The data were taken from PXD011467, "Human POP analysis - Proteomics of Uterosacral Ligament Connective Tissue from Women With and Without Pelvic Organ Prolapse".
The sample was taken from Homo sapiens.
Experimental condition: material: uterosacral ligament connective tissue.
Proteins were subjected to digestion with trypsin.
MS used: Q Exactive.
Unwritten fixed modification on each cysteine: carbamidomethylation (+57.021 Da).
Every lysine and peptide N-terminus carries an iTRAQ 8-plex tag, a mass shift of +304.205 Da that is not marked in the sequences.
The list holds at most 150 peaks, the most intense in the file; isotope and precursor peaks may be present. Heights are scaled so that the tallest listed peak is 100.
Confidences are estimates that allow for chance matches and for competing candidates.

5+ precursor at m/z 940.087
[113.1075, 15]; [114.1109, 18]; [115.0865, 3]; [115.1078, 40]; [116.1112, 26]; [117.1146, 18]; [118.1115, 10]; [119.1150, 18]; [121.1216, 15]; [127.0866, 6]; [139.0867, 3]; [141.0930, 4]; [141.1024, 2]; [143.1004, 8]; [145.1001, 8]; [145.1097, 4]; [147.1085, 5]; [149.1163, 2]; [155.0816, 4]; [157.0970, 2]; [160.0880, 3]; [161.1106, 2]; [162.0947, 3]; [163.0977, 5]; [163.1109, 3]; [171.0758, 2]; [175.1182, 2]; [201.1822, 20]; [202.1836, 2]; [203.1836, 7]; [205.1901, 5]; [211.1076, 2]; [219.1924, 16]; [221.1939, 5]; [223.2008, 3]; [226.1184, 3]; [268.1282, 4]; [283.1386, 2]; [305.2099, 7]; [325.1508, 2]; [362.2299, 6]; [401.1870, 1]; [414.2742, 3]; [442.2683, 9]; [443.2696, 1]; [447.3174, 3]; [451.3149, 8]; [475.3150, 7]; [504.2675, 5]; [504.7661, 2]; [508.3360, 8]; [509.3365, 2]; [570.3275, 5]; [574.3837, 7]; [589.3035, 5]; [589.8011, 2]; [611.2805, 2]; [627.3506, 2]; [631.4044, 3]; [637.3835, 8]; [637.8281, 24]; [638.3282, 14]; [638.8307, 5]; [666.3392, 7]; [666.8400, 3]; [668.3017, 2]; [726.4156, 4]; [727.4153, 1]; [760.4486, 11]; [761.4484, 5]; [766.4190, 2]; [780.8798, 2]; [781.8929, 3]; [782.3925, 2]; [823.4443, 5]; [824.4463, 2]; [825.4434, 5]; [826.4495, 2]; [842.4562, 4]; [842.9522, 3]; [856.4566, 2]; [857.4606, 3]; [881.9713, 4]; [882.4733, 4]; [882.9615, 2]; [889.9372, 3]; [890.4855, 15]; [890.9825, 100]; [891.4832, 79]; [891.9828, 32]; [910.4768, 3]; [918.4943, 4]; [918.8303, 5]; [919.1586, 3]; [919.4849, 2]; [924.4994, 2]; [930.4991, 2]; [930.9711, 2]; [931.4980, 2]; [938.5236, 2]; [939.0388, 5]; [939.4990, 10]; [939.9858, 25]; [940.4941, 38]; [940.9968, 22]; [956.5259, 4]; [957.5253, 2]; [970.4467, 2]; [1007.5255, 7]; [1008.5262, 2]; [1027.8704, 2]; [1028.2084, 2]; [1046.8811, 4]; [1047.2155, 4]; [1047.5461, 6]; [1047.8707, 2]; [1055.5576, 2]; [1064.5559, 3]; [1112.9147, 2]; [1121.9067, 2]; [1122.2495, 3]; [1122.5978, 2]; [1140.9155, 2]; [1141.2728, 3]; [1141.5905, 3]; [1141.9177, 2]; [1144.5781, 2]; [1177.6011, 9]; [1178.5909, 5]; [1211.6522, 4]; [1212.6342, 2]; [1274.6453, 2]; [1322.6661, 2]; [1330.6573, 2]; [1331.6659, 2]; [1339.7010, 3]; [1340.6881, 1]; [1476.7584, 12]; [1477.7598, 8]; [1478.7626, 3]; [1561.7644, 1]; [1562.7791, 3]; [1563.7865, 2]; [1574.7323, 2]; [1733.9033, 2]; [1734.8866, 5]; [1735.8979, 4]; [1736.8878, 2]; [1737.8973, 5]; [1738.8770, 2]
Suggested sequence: GNSGEP[Oxidation]GAP[Oxidation]GSKGDTGAKGEP[Oxidation]GP[Oxidation]VGVQGPP[Oxidation]GP[Oxidation]AGEEGK, probability 25%
Precursor neutral mass: 4695.399 Da
Peak labels: 451.3149 = y1, 508.3360 = y2, 637.3835 = y3, 766.4190 = y4, 823.4443 = y5, 1007.5255 = y7, 504.2675 = y7²⁺, 1064.5559 = y8, 1177.6011 = y9, 589.3035 = y9²⁺, 1274.6453 = y10, 637.8281 = y10²⁺, 666.3392 = y11²⁺, 362.2299 = b1, 857.4606 = b19³⁺, 1027.8704 = b24³⁺, 1046.8811 = b25³⁺, 1122.5978 = b27³⁺, 1141.5905 = b28³⁺, 268.1282 = int(GPP[Oxidation]), 283.1386 = int(QGP), 325.1508 = int(GPP[Oxidation]G), 305.2099 = intact tag, 113.1075 = reporter, 114.1109 = reporter, 115.1078 = reporter, 116.1112 = reporter, 117.1146 = reporter, 118.1115 = reporter, 119.1150 = reporter, 121.1216 = reporter, 504.7661 = y7²⁺ M+1, 509.3365 = y2 M+1, 589.8011 = y9²⁺ M+1, 638.3282 = y10²⁺ M+1, 638.8307 = y10²⁺ M+2, 666.8400 = y11²⁺ M+1, 824.4463 = y5 M+1, 1008.5262 = y7 M+1, 1028.2084 = b24³⁺ M+1, 1047.2155 = b25³⁺ M+1, 1047.5461 = b25³⁺ M+2, 1141.9177 = b28³⁺ M+1